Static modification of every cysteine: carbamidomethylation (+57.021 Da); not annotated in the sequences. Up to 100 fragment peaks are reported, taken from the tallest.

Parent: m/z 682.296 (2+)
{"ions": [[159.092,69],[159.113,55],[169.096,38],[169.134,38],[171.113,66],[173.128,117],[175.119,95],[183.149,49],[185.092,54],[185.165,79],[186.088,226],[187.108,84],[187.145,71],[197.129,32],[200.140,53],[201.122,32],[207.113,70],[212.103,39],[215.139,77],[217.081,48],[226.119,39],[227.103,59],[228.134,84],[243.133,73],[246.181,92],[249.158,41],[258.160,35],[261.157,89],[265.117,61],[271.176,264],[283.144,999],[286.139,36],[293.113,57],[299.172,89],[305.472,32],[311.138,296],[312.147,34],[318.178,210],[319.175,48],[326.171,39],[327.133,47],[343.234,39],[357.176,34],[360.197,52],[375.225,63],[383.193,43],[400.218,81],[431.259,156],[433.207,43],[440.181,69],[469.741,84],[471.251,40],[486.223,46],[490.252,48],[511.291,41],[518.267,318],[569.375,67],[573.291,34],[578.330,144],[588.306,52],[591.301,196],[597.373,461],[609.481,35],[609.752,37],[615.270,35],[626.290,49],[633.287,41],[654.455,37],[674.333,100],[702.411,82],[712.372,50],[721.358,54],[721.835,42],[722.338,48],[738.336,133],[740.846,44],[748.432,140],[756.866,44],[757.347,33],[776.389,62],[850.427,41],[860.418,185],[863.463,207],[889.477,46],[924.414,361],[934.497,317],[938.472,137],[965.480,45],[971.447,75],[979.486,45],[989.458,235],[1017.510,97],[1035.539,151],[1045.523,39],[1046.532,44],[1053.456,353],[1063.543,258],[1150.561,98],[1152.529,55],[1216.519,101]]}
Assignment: FYEWM(+15.99)TDEVK [0.99]
PTMs: oxidation on M5 | Molecular formula: C63H86N12O20S | Share of listed intensity explained: 33% | Bonds covered: 8 of 9 | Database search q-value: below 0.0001 | From protein: Ferredoxin oxidoreductase beta subunit (forB2, O67230) | Protein positions: 264-273 | Organism: Aquifex aeolicus | Stretches of unproven order: V9-K10
Identified fragments: 159.092 -> imm. W, 246.181 -> y2, 283.144 -> a2, 311.138 -> b2, 375.225 -> y3, 440.181 -> b3, 490.252 -> y4, 573.291 -> y5-H2O, 591.301 -> y5, 674.333 -> y6-CH4SO, 738.336 -> y6, 860.418 -> y7-CH4SO, 924.414 -> y7, 989.458 -> y8-CH4SO, 1053.456 -> y8, 1152.529 -> y9-CH4SO, 1216.519 -> y9

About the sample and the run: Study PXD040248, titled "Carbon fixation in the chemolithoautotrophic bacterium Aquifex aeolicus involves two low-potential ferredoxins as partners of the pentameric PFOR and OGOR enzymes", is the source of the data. The analysed material came from Aquifex aeolicus. Enzyme: trypsin. The measurements used Q Exactive as the mass spectrometer and HCD for fragmentation.